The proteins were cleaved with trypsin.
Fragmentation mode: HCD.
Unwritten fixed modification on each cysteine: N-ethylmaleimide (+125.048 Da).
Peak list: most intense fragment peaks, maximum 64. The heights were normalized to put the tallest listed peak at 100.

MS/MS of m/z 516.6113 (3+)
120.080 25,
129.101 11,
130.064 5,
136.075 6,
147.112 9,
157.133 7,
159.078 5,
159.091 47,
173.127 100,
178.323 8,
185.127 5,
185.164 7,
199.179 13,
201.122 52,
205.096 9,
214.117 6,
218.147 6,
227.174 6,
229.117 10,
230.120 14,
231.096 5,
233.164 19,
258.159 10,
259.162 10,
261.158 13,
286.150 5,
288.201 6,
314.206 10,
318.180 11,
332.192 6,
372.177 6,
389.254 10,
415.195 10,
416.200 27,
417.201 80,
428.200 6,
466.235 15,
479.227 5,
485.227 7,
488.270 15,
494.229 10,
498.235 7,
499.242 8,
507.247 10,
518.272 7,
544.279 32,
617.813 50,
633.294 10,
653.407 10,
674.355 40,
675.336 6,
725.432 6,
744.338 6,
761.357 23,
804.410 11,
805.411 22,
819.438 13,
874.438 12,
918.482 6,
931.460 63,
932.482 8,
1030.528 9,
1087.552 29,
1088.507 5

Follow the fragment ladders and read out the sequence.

Precursor record: m/z 516.6113 | charge 3+ | neutral mass 1546.812 Da.

Beginning at water plus a proton (19.018), read the y ions from the C-terminus:
y1 147.112: +128.094 = K
y2 218.147: +71.035 = A
y4 518.272: +300.125 = a gap consistent with H + Y, or N + W
y5 633.294: +115.022 = D
y6 761.357: +128.063 = Q
y7 874.438: +113.081 = L/I
y8 931.460: +57.022 = G
y9 1030.528: +99.068 = V
y10 1087.552: +57.024 = G
Delta (MH+ - last y): 460.27 = a gap of unknown composition

We read the b series from the N-terminus, starting from a proton (1.007):
b2 201.122: +200.115 = a gap consistent with L/I + S, or T + V
b3 314.206: +113.084 = L/I

Joining the ladders at b 314.206 and y 1087.552: 147.07 = F

Together the steps give (200.115 Da)LFGVGLQD(300.125 Da)AK, with each open stretch written as its mass. L stands for leucine or isoleucine, which have the same mass.

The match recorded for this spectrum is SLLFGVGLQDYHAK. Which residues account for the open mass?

200.115 = SL (calculated 200.116)
300.125 = YH (calculated 300.122)
Total: 1546.814 Da calculated, 1546.812 Da from the precursor.

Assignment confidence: firm, 99%
What each peak is: 173.13 a_2, 931.46 y_8, 201.12 b_2, 617.81 y_11^2, 674.36 y_12^2, 544.28 y_10^2, 1087.55 y_10, 120.08 F immonium, 761.36 y_6, 233.16 int LF-CO, 466.24 y_8^2, 199.18 int LL-CO, 261.16 int LF, 874.44 y_7, 129.10 y_1-H2O, 318.18 int LFG, 314.21 b_3, 633.29 y_5, 147.11 y_1, 205.10 int FG, 1030.53 y_9, 518.27 y_4, 218.15 y_2, 214.12 int GVG, 136.08 Y immonium, 372.18 y_6-H2O^2, 227.17 int LL